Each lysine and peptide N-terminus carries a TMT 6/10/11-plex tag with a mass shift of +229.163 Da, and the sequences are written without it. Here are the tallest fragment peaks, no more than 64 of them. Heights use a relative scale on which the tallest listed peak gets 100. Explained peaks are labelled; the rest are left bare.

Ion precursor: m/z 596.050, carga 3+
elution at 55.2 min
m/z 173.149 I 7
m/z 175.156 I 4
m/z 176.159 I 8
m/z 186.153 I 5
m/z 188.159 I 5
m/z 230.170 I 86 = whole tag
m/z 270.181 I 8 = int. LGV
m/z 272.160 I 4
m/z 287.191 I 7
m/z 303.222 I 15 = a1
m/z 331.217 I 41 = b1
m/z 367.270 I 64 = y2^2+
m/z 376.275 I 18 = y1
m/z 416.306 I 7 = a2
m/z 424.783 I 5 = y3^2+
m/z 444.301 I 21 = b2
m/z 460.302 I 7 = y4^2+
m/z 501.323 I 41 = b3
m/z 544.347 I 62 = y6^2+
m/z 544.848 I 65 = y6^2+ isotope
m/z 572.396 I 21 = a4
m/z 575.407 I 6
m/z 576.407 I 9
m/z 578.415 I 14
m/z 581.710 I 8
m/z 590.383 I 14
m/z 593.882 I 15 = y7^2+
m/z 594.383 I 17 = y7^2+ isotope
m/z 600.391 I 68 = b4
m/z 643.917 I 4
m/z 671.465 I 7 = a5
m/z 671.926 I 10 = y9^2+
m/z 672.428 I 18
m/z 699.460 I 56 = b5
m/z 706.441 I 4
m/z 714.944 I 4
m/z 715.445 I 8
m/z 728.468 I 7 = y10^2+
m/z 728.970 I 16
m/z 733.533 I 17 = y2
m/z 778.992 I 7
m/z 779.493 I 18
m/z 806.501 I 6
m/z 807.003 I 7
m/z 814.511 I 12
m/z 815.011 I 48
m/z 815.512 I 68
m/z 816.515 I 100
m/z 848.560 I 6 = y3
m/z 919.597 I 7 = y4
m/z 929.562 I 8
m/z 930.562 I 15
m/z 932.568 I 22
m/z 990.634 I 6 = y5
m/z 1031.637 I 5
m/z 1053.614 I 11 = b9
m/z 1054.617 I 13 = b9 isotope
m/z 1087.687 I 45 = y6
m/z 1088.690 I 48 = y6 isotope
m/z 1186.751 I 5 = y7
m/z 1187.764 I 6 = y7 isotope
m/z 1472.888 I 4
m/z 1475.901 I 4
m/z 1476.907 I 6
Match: TLGVVPAADKK - 99%
Modifications: only the fixed ones
Elemental formula: C73[13C]12H147N16[15N]3O21
Monoisotopic mass: 1785.1333 Da
Intensity explained: 63%
Backbone bonds with an ion: 10 of 10
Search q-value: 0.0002
Residues the ladder does not order: none

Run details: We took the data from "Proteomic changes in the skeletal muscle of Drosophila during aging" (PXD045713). The sample was sourced from Drosophila melanogaster. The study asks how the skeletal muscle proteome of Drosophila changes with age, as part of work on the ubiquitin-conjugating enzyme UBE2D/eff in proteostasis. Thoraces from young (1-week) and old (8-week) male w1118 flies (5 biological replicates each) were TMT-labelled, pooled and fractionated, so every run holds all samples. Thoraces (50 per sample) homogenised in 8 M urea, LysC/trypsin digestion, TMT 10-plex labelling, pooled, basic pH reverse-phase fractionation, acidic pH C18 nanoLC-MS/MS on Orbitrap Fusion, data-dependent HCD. Experimental condition: run type: fraction series; strain: w1118; material: thorax (skeletal muscle), male; mixed conditions: age 1 week and 8 weeks; fraction: 5. Protease used: trypsin. Which instrument and fragmentation? Orbitrap Fusion and HCD.